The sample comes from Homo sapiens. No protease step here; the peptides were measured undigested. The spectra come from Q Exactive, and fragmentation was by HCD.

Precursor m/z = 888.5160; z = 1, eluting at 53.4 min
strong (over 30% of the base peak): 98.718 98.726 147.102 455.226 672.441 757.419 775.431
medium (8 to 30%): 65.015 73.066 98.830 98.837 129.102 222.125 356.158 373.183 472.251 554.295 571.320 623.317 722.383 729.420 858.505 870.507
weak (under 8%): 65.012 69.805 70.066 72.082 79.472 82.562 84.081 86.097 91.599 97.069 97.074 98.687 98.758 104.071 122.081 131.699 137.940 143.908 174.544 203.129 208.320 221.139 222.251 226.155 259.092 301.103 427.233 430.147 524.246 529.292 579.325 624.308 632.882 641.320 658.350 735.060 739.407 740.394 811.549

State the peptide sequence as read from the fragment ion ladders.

From precursor m/z 888.5160 and charge 1+, the neutral mass comes to 887.509 Da.

b ladder, read from the N-terminal end, beginning with a proton (1.007):
b 373.183: +372.176 = a gap consistent with W + W
b 472.251: +99.068 = V
b 571.320: +99.069 = V
b 658.350: +87.030 = S
b 757.419: +99.069 = V
Difference between MH+ less water and the last b ion: 113.09 = L/I

That gives [gap 372.176]VVSVL; these steps do not settle the rest. L stands for leucine or isoleucine, which have the same mass.

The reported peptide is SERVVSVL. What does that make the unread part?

372.176 = SER (calculated 372.176)
Calculated mass 887.508 Da; observed 887.509 Da.

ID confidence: almost certain, 98%
Fragment ions: y6 (672.441), b3 +SER (373.183), b4 +V (472.251), b5 +V (571.320), b6 +S (658.350), b7 +V (757.419), b4-NH3 (455.226), b5-NH3 (554.295), b6-NH3 (641.320), b7-H2O (739.407), b7-NH3 (740.394), a7 (729.420), precursor-H2O (870.507), Imm-V (72.082), Imm-L/I (86.097)